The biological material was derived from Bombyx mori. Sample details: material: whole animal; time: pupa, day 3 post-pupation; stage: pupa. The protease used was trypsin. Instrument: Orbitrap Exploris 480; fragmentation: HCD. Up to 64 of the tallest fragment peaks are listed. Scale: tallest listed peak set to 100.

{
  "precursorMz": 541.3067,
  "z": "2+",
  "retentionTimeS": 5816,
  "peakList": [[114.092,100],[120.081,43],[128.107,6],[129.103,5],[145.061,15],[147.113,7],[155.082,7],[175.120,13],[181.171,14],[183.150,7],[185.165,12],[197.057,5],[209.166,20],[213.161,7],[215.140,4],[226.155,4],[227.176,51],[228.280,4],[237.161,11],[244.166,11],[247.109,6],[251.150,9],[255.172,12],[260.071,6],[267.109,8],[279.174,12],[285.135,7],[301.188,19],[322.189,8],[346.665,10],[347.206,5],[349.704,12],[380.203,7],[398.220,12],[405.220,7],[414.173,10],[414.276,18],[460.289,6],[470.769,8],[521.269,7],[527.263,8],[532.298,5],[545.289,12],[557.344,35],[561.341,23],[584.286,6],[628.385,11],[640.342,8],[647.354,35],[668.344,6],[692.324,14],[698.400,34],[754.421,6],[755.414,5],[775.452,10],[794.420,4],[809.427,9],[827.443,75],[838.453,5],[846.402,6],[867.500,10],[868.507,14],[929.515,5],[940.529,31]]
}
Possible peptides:
* [Acetyl]-VLEHFLGPK (0.80)
* something else (0.20)
Precursor neutral mass: 1080.599 Da
Labelled peaks: 114.092 = a1, 120.081 = imm(F), 129.103 = y1-H2O, 147.113 = y1, 155.082 = internal-GP, 226.155 = y2-H2O, 227.176 = a2, 237.161 = b2-H2O, 244.166 = y2, 255.172 = b2, 267.109 = internal-EH, 285.135 = internal-HF, 301.188 = y3, 349.704 = y6++, 398.220 = internal-HFL, 405.220 = y7-H2O++, 414.276 = y4, 470.769 = y8++, 521.269 = b4, 527.263 = internal-LEHF, 532.298 = parent-H2O++, 561.341 = y5, 668.344 = b5, 698.400 = y6, 809.427 = y7-H2O, 827.443 = y7, 838.453 = b7, 940.529 = y8